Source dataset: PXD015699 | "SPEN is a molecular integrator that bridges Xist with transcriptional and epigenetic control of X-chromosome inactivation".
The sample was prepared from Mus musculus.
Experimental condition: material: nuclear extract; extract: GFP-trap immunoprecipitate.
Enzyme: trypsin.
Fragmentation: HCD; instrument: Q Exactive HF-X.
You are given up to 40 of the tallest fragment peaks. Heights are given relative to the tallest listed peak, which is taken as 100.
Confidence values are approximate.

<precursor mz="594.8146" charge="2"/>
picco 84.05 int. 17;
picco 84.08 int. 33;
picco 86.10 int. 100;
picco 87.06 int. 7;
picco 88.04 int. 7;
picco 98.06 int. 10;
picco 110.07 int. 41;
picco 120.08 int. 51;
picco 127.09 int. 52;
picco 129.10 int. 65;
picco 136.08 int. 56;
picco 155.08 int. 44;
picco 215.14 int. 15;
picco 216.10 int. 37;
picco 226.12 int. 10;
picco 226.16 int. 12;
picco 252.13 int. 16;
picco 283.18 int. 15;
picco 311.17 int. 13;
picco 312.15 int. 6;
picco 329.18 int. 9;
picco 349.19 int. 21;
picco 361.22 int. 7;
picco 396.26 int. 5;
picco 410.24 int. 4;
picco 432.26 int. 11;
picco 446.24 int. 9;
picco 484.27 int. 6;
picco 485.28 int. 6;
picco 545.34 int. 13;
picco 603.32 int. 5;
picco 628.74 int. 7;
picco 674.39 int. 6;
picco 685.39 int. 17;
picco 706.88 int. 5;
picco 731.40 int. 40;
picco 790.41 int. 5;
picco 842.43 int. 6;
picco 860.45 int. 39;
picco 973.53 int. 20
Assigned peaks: 361.22 [y3 +SVR]; 432.26 [y4 +A]; 545.34 [y5 +L]; 674.39 [y6 +E]; 731.40 [y7 +G]; 860.45 [y8 +E]; 973.53 [y9 +L]; 216.10 [b2 +NT]; 329.18 [b3 +L]; 842.43 [y8-18]; 311.17 [b3-18]; 312.15 [b3-17]; 87.06 [a1]; 84.05 [imm E-18]; 86.10 [imm L/I]
Candidate sequences: {"NTLEGELASVR": 0.99}
Mods: none | Theoretical neutral mass: 1187.6146 Da | Error: +0.0 ppm | Share of listed intensity explained: 39% | Cleavages seen: 7 of 10 | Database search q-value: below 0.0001 | Residues the ladder does not order: N1-T2, S9-R11
Likely interfering peptide: GPPPPPGDENREMDDPSVGPKIPQALEK (5+), giving 155.08 [b2]; 252.13 [b3]; 349.19 [b4]; 446.24 [b5]; 685.39 [y6]